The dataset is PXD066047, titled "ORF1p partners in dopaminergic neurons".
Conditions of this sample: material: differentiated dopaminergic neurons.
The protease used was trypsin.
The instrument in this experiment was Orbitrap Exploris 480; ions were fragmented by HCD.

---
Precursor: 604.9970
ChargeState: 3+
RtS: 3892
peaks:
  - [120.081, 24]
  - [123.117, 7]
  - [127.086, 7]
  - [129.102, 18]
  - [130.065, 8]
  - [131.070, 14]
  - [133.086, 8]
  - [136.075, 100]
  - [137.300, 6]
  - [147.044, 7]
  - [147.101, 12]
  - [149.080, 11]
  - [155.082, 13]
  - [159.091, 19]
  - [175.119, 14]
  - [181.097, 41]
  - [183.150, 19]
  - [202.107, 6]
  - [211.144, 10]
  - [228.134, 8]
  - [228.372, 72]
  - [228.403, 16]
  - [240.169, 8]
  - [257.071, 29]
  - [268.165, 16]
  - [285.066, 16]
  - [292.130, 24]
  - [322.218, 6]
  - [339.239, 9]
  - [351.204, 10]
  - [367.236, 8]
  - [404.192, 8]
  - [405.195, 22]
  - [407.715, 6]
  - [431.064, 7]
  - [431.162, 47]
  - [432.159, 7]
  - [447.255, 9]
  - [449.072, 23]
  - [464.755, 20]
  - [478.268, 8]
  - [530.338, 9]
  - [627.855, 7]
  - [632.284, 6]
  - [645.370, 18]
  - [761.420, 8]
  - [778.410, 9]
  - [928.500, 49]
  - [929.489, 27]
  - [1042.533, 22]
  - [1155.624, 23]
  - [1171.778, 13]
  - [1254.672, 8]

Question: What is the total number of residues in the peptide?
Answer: Number of residues: 15.

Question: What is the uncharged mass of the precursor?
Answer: 1811.969 Da, calculated as (m/z − 1.00728) × 3.

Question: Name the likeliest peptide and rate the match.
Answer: YQGPIVLNPWDQVKR
Confidence: 0.99
Could also be: -

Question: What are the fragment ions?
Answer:
136.075,immonium Y
928.500,y7
292.130,b2
1155.624,y9
1042.533,y8
464.755,y7 2+
159.091,immonium W
645.370,y5
268.165,internal GPI
175.119,y1
530.338,y4
367.236,internal GPIV
1254.672,y10
761.420,y13 2+
627.855,y10 2+
407.715,y6-NH3 2+

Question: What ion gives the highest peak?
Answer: The signal at m/z 136.075 corresponds to immonium Y, namely the immonium ion of tyrosine.

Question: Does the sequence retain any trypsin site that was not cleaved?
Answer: 1; cleavage was missed after K14.

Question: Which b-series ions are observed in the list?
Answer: b2.

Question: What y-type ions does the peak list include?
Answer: y1, y4, y5, y7, y8, y9, y10 and y13.